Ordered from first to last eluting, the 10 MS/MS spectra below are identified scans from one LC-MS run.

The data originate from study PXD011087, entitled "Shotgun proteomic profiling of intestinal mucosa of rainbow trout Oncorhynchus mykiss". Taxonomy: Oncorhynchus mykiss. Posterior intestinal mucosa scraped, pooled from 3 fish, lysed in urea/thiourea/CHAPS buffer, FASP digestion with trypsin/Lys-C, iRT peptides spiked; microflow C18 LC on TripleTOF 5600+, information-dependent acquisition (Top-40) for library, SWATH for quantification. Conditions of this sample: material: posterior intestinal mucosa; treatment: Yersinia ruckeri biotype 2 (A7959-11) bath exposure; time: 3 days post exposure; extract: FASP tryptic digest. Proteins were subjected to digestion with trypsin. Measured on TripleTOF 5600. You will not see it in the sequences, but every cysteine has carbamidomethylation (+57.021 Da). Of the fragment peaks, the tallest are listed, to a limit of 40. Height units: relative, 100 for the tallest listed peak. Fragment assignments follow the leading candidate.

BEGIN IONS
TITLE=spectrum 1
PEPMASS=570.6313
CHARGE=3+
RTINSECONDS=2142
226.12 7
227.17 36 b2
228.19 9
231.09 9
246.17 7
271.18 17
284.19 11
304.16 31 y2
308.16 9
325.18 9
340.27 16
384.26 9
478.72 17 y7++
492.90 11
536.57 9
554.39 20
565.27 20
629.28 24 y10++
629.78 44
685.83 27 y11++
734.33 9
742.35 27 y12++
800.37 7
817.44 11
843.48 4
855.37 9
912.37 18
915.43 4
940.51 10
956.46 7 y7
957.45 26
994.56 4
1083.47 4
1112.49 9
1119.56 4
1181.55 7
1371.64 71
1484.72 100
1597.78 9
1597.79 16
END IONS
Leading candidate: LLIIEGDHERTEER - strong, 90%
Error: -1.4 ppm

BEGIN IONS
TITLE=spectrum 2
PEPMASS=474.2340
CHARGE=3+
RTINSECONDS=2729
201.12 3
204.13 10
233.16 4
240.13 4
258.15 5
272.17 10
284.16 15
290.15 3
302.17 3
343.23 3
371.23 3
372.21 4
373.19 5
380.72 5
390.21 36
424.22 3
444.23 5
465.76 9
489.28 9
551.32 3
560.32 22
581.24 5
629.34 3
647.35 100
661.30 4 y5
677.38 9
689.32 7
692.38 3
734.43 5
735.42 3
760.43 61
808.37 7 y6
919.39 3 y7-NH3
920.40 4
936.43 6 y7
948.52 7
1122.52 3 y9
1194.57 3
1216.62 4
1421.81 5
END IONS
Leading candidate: GAVASVQFDDFHK - strong, 90%
Error: +1.3 ppm

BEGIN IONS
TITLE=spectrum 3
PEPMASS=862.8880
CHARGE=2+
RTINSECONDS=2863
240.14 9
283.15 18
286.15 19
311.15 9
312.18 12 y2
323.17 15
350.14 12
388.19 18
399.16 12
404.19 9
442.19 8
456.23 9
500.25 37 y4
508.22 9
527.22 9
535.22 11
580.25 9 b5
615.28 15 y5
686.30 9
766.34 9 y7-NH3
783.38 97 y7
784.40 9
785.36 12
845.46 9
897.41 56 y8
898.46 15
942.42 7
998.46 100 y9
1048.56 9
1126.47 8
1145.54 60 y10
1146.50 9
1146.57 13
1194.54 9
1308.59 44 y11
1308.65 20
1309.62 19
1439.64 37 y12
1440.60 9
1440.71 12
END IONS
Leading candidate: EGVMYFTNPADSTHR - very strong, 99%
Error: -0.6 ppm

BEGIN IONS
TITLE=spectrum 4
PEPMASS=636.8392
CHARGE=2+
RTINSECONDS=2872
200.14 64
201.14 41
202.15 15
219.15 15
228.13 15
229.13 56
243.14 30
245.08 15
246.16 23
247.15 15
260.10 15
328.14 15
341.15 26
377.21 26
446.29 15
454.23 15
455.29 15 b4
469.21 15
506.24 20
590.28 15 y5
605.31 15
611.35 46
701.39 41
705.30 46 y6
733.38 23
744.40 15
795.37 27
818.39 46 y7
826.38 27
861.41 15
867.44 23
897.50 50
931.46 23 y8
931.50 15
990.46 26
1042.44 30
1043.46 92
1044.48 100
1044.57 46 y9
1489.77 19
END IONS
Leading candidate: VELLIDNEAEK - very strong, 99%
Error: +2.3 ppm

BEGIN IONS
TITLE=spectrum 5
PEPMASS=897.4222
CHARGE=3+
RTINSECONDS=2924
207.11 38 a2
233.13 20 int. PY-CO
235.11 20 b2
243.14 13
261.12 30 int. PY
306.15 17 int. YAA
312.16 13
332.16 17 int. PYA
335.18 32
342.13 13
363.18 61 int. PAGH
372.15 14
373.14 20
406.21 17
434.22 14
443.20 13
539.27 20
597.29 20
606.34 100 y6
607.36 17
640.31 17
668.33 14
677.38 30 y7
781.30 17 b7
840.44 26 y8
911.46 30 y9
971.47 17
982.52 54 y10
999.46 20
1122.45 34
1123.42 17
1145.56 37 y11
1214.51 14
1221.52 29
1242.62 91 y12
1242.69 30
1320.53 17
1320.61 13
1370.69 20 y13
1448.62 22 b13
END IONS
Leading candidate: AYSSDQEDPEVVQPYAAYAPAGHPK - strong, 90%
Error: +5.6 ppm

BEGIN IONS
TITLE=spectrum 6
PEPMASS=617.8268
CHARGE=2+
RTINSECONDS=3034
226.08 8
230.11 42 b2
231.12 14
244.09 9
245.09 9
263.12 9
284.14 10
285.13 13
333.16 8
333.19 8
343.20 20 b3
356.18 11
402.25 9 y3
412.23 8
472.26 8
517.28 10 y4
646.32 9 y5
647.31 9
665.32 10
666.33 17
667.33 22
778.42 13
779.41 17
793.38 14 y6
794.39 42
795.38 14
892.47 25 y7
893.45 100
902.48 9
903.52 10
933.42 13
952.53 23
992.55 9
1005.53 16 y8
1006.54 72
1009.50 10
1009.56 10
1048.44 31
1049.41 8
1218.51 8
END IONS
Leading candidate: TQIVFEDINR - very strong, 99%
Error: +3.0 ppm

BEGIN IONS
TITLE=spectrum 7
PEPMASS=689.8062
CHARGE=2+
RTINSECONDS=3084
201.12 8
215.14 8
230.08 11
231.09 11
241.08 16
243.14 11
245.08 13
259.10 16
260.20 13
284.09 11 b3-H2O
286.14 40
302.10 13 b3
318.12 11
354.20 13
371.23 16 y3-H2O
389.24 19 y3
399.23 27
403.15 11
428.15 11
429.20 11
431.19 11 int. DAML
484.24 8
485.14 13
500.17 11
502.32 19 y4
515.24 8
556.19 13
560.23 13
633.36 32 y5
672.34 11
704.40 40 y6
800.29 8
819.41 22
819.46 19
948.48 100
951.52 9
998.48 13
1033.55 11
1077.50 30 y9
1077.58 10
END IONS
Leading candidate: GDEEEDAMLELK - very strong, 99%
Error: +0.6 ppm

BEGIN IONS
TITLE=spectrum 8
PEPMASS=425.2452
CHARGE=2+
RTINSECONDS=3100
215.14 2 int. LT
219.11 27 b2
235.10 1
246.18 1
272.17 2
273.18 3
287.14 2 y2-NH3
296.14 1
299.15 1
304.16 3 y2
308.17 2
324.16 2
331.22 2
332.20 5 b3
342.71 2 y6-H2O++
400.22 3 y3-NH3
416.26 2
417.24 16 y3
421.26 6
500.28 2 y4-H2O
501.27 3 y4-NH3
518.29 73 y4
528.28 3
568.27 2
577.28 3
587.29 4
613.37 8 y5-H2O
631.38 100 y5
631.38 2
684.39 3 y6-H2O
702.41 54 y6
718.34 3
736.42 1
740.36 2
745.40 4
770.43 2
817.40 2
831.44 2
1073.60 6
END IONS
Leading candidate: FALTLER - very strong, 99%
Error: +0.3 ppm

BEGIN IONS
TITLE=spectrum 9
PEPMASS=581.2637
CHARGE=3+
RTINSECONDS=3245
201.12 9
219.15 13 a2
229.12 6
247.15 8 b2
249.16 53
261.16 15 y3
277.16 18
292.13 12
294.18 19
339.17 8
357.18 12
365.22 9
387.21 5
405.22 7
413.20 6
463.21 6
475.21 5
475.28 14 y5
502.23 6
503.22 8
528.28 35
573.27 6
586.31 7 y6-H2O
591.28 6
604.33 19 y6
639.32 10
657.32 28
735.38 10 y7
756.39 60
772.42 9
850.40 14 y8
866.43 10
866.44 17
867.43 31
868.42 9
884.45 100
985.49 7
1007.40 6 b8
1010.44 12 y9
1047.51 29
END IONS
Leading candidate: FVIDQECDMETIGGK - very strong, 99%
Error: -0.3 ppm

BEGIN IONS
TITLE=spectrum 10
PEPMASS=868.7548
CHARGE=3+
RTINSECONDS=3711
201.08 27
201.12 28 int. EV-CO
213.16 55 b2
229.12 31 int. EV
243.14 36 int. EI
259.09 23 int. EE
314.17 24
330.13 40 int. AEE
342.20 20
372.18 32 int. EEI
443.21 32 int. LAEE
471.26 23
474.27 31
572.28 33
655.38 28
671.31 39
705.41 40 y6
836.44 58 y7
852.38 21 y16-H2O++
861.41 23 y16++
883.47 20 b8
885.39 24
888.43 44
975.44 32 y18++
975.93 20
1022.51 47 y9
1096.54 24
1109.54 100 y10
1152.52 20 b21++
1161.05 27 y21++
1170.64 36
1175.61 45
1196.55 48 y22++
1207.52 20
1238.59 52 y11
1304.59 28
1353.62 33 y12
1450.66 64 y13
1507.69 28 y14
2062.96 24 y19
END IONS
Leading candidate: VLAEEIEVVDGPDESGEMFTRPGK - very strong, 99%
Error: +0.0 ppm